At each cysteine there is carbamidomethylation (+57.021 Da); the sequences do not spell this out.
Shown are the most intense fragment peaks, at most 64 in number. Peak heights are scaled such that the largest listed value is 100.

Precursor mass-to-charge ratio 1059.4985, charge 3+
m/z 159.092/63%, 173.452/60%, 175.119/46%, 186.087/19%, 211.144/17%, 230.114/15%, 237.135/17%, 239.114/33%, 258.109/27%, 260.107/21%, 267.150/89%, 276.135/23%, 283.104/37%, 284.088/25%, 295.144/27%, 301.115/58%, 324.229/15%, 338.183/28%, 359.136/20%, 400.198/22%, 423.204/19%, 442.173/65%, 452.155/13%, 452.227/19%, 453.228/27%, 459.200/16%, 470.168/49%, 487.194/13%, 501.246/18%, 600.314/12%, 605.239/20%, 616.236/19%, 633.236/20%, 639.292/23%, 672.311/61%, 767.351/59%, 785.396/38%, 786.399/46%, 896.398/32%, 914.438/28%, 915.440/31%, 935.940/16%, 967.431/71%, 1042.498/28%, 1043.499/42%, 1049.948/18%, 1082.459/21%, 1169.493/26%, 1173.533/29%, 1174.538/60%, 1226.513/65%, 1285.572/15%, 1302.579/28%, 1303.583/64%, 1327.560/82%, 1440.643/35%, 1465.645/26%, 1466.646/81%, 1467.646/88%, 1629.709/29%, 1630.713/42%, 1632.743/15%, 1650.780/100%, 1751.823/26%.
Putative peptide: FFQENNFVYVHTPIITGSDAEGAGEMFR, 99%
Modified residues: none; Backbone bonds with an ion: 15 of 27; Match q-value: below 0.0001; Protein's organism: Fusobacterium nucleatum; Measured neutral mass: 3175.474 Da; Order not shown by the fragments: E4-H11, P13-I14, G22-A23, G24-E25, M26-F27
Peak labels:
175.119: y1
258.109: internal-AEG
267.150: a2
295.144: b2
324.229: internal-PII
400.198: internal-YVH
423.204: b3
453.228: y3
501.246: internal-YVHT
639.292: y5
767.351: y7
896.398: y8
935.940: y18-H2O++
967.431: y9
1082.459: y10
1169.493: y11
1226.513: y12
1327.560: y13
1440.643: y14
1650.780: y16
1751.823: y17
Likely interfering peptide: QGDWYYEMQELGYNYR (2+), giving b2 186.087, b3 301.115, y2 338.183, y3 452.227, b4 487.194, y5 672.311, y6 785.396, y7 914.438, y8 1042.498, y9 1173.533, y10 1302.579, y11 1465.645

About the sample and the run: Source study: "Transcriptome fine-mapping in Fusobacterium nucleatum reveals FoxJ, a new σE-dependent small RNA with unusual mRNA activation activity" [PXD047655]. Sample organism: Fusobacterium nucleatum subsp. nucleatum ATCC 23726. Experimental condition: strain: ATCC 23726; material: cells; genome: NZ_CP028109.1. enzyme=trypsin. Run on Orbitrap Fusion, fragmented with HCD.